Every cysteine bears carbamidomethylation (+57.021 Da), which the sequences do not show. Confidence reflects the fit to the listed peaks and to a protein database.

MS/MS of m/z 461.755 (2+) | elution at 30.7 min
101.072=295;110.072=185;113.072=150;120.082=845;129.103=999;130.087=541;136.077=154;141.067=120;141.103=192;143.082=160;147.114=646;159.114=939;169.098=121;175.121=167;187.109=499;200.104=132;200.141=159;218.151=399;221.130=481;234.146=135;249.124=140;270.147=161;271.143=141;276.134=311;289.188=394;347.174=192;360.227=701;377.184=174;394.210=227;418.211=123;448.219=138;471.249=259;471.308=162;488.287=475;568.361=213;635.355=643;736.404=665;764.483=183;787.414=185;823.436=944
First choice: VSTFQAAAK
Posterior probability: 0.99
Other possibilities: none
Protein: Carnitine O-acetyltransferase, mitochondrial (CAT2, Q5AMQ5); Residues the ladder does not order: none
Assignments: y1 (147.114); y2 (218.151); y3 (289.188); y4 (360.227); y5 (488.287); y6 (635.355); y7 (736.404); y8 (823.436); b2 (187.109); y1-18 (129.103); y1-17 (130.087); y2-18 (200.141); b2-18 (169.098); b3-18 (270.147); a2 (159.114); internal-AA (143.082); internal-QA (200.104); internal-TF-28 (221.130); internal-TF (249.124); internal-QAA (271.143); internal-FQ (276.134); internal-FQA (347.174); internal-TFQ (377.184); internal-FQAA (418.211); internal-TFQA (448.219); imm(Q) (101.072); imm(F) (120.082)

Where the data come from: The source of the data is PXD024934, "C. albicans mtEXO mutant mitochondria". The sample analysed here came from Candida albicans. The enzyme used for digestion was trypsin. Instrument used: LTQ Orbitrap Elite. Fragmentation used: HCD.